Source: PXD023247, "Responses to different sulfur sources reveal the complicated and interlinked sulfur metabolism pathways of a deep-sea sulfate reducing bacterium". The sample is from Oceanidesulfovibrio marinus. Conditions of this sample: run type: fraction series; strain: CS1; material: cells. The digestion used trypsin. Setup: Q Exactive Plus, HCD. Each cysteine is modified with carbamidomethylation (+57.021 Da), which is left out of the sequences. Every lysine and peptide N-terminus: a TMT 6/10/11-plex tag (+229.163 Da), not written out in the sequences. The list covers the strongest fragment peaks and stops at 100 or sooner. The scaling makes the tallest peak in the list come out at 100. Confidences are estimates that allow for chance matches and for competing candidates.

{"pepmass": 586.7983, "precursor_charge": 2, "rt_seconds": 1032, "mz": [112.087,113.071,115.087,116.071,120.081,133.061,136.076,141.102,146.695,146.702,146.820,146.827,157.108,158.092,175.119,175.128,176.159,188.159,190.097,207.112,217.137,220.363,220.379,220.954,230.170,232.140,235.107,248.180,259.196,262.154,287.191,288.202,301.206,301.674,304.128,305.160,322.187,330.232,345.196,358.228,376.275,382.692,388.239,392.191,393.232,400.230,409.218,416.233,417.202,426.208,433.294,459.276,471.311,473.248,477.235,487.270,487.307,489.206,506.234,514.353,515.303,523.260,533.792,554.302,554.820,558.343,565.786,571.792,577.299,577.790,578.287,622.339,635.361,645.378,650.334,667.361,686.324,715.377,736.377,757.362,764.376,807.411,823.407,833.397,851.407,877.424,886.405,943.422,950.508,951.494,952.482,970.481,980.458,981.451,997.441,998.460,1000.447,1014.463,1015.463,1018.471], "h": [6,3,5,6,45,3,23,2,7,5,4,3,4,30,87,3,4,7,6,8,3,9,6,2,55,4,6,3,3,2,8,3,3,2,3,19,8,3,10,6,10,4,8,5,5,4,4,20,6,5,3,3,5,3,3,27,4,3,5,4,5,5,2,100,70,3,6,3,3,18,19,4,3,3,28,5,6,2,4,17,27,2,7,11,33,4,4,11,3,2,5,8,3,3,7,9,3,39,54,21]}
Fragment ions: imm. R-NH3 (112.087); imm. F (120.081); imm. Y (136.076); y1-H2O (157.108); y1-NH3 (158.092); y1 (175.119); internal AY-CO (207.112); tag ion (230.170); internal AY (235.107); a1 (259.196); b1 (287.191); y2-NH3 (305.160); y2 (322.187); a2 (388.239); y3-NH3 (392.191); y3 (409.218); b2 (416.233); a3 (459.276); b3 (487.270); y4-NH3 (506.234); y4 (523.260); p-H2O++ (577.790); p-NH3++ (578.287); a4 (622.339); b4 (650.334); y5 (686.324); a5 (736.377); y6 (757.362); b5 (764.376); b6-H2O (833.397); b6 (851.407); y7 (886.405); b7-H2O (980.458); b7-NH3 (981.451)
ID: GEAYNSFR
Probability correct: 0.99
Chemical formula: C49[13C]4H78N13[15N]O16
Monoisotopic mass: 1171.5825 Da
Precursor error: -0.4 ppm
Share of listed intensity explained: 50%
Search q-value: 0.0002
Stretches of unproven order: none